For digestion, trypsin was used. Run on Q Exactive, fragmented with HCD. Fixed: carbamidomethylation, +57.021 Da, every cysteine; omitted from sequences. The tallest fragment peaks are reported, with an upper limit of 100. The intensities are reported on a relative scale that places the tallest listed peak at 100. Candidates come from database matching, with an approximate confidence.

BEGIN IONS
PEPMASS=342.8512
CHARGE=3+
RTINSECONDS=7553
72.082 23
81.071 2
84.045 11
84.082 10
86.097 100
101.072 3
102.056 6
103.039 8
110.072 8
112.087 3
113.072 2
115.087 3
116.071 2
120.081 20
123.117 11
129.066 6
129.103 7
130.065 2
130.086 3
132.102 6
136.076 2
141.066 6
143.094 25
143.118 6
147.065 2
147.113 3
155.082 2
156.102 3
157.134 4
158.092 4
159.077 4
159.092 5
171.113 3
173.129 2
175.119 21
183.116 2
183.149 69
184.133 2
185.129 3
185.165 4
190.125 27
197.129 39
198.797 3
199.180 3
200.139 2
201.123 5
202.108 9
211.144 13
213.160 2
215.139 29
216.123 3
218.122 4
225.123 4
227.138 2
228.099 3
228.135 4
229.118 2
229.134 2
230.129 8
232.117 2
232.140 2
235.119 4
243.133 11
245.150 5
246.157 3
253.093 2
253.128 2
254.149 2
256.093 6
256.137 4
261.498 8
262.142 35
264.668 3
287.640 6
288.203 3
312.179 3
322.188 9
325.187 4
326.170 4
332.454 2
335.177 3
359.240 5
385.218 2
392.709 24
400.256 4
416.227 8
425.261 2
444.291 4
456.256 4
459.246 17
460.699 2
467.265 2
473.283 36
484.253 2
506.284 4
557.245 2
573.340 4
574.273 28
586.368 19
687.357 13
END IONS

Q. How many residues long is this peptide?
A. Length: 8 residues.

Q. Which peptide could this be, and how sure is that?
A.
- ELPIDHFR: high

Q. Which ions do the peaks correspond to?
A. imm. L/I (86.097), y6 3+ (262.142), a2 (215.139), y4 (574.273), y6 2+ (392.709), y1 (175.119), imm. F (120.081), y3 (459.246), y5 (687.357), b2 (243.133), imm. E-H2O (84.045), y2 (322.188), y3 2+ (230.129), imm. H (110.072), y4 2+ (287.640), a1 (102.056), b2-H2O (225.123), y1-NH3 (158.092), internal PID (326.170), imm. R-NH3 (112.087), y5-H2O 2+ (335.177), y4-NH3 (557.245)